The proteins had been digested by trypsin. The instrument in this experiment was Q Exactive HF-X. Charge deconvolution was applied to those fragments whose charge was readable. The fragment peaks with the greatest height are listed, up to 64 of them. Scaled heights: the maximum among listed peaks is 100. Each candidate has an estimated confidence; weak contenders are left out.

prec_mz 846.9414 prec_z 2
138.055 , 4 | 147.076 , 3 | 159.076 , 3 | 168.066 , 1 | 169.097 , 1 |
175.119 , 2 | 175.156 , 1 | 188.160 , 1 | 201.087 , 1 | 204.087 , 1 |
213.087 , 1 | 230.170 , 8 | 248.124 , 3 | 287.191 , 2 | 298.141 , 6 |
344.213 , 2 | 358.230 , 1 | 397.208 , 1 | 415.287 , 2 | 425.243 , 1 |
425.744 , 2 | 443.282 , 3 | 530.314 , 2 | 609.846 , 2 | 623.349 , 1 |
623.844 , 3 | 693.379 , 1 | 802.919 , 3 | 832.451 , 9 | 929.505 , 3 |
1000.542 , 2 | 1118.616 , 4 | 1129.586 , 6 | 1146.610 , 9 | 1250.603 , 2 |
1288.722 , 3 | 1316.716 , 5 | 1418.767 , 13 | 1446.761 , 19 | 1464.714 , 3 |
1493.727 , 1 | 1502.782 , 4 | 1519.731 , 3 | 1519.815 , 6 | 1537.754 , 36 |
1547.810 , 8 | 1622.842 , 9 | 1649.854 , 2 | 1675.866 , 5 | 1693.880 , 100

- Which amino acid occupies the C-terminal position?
  A, alanine.

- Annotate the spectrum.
  147.076 -> y2; 230.170 -> intact tag; 248.124 -> y3; 287.191 -> b1; 344.213 -> b2; 415.287 -> a3; 443.282 -> b3; 530.314 -> b4; 623.349 -> b10^2; 693.379 -> b5; 832.451 -> b6-NH3; 929.505 -> b7-NH3; 1000.542 -> b8-NH3; 1118.616 -> a9; 1129.586 -> b9-NH3; 1146.610 -> b9; 1250.603 -> y12; 1288.722 -> a11; 1316.716 -> b11

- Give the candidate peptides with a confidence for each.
  * [TMT6plex]-GGVSYRPAEVAETGA - 0.99

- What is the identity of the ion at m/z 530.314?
  That peak, m/z 530.314, is b4: the first 4 residues (GGVS), charge 1+.

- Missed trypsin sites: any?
  None were missed.

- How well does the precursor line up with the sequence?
  The error is +0.1 ppm, given a calculated m/z of 846.9414.

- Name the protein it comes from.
  Carbonic anhydrase 9 (CA9, Q16790), residues 445 to 459.